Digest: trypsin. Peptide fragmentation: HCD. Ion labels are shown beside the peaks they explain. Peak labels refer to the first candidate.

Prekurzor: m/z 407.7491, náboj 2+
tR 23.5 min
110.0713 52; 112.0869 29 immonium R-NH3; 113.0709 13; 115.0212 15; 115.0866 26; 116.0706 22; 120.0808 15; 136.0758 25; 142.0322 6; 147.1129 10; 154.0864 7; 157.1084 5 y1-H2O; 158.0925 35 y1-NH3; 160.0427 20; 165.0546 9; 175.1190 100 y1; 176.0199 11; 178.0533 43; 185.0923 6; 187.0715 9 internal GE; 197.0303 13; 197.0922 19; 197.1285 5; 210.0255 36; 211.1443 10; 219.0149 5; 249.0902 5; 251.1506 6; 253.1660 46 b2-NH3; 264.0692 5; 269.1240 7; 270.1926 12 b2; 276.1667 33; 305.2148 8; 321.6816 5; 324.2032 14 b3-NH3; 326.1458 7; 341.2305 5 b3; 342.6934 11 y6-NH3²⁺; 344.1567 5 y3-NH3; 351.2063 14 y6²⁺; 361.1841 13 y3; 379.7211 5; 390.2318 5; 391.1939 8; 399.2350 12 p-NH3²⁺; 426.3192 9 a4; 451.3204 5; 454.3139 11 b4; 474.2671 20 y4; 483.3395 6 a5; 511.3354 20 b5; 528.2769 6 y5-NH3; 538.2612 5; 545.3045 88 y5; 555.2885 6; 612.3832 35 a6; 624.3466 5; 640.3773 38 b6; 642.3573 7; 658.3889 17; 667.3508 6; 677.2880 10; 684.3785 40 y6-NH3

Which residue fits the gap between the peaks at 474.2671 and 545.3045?
gap=71.0374; residue=alanine (A); residue mass=71.0371

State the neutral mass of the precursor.
Neutral mass = 2 × (m/z − 1.00728) = 813.484 Da.

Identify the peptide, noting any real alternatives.
LRALGER
Probability correct: 0.99